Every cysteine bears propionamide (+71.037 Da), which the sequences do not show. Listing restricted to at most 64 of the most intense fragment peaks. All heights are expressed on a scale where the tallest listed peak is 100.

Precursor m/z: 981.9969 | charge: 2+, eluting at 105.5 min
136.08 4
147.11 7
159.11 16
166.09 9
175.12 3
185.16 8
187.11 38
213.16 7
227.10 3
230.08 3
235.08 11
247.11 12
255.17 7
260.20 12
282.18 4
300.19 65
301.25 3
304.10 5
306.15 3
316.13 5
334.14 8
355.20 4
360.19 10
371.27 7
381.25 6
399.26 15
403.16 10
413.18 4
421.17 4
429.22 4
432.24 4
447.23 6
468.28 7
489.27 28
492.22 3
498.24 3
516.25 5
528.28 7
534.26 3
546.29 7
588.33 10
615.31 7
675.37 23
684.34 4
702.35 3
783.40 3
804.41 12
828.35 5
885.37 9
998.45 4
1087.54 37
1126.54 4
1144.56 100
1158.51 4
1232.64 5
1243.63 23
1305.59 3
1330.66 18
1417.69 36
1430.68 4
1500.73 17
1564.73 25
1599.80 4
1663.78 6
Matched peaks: y1 at 147.11 | a2 at 159.11 | internal VL-CO at 185.16 | b2 at 187.11 | internal VL at 213.16 | internal M(ox)S at 235.08 | internal VM(ox) at 247.11 | y2 at 260.20 | b3-H2O at 282.18 | b3 at 300.19 | internal WE at 316.13 | internal VM(ox)S at 334.14 | internal LVM(ox) at 360.19 | a4 at 371.27 | b4-H2O at 381.25 | b4 at 399.26 | internal PWE at 413.18 | internal VM(ox)SS at 421.17 | y4 at 432.24 | internal LVM(ox)S at 447.23 | y5 at 489.27 | b5-H2O at 528.28 | b5 at 546.29 | y6 at 588.33 | b6-H2O at 615.31 | y7 at 675.37 | b7-H2O at 702.35 | y8 at 804.41 | y10 at 1087.54 | y11 at 1144.56 | y12 at 1243.63 | y13 at 1330.66 | y14 at 1417.69 | y15-CH4SO at 1500.73 | y15 at 1564.73 | y16-CH4SO at 1599.80 | y16 at 1663.78
Leading candidate: SVLVM(ox)SSVGPWESVGGDIK - 0.99
PTMs: oxidation on M5
Formula: C86H139N21O29S
Monoisotopic mass: 1961.9768 Da
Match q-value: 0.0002
Source protein: 4-hydroxy-4-methyl-2-oxoglutarate aldolase (PANT1444_LOCUS11995, A0A7S0EUQ9)
Protein positions: 118-136
Neutral mass: 1961.979 Da
Residues the ladder does not order: S1-V2, P10-W11, G16-D17

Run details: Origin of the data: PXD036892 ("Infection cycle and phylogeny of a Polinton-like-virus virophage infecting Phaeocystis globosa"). Recorded for this sample: method: Q Exactive HF. Proteins were digested with trypsin. Precursor fragmentation: HCD.